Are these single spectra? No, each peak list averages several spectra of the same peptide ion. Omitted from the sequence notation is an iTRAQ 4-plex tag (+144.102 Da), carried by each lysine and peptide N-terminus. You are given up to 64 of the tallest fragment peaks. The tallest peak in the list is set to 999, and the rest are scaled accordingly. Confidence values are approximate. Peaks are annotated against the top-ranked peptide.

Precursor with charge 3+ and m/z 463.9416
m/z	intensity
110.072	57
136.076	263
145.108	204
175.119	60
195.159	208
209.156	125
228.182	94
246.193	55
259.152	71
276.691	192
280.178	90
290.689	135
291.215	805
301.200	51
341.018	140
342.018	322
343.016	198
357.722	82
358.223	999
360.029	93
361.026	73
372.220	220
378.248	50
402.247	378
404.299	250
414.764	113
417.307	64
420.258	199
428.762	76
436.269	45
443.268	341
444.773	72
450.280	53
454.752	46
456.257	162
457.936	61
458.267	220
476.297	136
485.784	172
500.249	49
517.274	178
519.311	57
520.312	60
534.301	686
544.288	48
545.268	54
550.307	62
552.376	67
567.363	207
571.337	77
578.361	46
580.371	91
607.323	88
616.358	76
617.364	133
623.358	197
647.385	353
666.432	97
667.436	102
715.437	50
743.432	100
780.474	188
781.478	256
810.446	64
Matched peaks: 291.215 = y1 +K, 420.258 = y2 +E, 534.301 = y3 +N, 647.385 = y4 +L, 810.446 = y5 +Y, 417.307 = b1 +K, 209.156 = b1++, 580.371 = b2 +Y, 290.689 = b2++, 743.432 = b3 +Y, 372.220 = b3++, 428.762 = b4++ +L, 485.784 = b5++ +N, 550.307 = b6++ +E, 402.247 = y2-H2O, 517.274 = y3-NH3, 552.376 = a2, 715.437 = a3, 457.936 = precursor-H2O+++, 458.267 = precursor-NH3+++, 136.076 = Imm-Y, 145.108 = cleaved tag
Peptide call: KYYLNEK
Estimated probability: 0.99
Formula: C57[13C]9H104N13[15N]3O16; Calculated mass: 1388.8029 Da; Backbone bonds with an ion: 6 of 6; Order not fixed by the main ion series: none

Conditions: This sample is of Plasmodium falciparum origin. Acquired with HCD fragmentation.